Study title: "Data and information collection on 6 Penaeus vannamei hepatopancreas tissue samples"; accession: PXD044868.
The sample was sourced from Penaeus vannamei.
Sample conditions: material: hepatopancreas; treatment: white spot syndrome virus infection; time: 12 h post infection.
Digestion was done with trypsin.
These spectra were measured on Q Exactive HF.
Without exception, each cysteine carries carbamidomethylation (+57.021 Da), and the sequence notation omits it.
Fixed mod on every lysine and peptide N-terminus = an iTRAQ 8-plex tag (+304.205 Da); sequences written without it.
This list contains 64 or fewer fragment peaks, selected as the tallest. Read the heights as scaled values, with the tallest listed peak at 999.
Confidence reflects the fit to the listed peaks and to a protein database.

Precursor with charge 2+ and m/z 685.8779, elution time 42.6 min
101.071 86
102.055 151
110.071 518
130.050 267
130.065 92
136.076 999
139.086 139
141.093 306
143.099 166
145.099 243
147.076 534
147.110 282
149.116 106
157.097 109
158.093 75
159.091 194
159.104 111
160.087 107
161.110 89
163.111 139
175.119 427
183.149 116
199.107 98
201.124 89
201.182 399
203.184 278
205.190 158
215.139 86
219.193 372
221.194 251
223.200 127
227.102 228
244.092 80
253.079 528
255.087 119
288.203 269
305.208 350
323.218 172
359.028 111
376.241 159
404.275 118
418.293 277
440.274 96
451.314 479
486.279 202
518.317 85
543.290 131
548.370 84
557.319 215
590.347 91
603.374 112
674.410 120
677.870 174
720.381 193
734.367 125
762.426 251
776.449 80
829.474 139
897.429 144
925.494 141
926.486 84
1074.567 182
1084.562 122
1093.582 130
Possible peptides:
  LSGAEYVSIQ [tentative, 50%]
Measured neutral mass: 1369.741 Da
Matched peaks:
101.071 86 immonium Q
102.055 151 immonium E
110.071 518 none
130.050 267 y(1)-NH3
130.065 92 none
136.076 999 immonium Y
139.086 139 none
141.093 306 none
143.099 166 none
145.099 243 none
147.076 534 y(1)
147.110 282 none
149.116 106 none
157.097 109 none
158.093 75 none
159.091 194 none
159.104 111 none
160.087 107 none
161.110 89 none
163.111 139 none
175.119 427 none
183.149 116 none
199.107 98 none
201.124 89 none
201.182 399 none
203.184 278 none
205.190 158 none
215.139 86 none
219.193 372 none
221.194 251 none
223.200 127 none
227.102 228 none
244.092 80 none
253.079 528 none
255.087 119 none
288.203 269 none
305.208 350 none
323.218 172 none
359.028 111 none
376.241 159 none
404.275 118 none
418.293 277 b(1)
440.274 96 none
451.314 479 none
486.279 202 none
518.317 85 none
543.290 131 none
548.370 84 none
557.319 215 none
590.347 91 none
603.374 112 none
674.410 120 none
677.870 174 none
720.381 193 none
734.367 125 none
762.426 251 b(5)
776.449 80 none
829.474 139 none
897.429 144 none
925.494 141 b(6)
926.486 84 none
1074.567 182 none
1084.562 122 none
1093.582 130 b(8)-H2O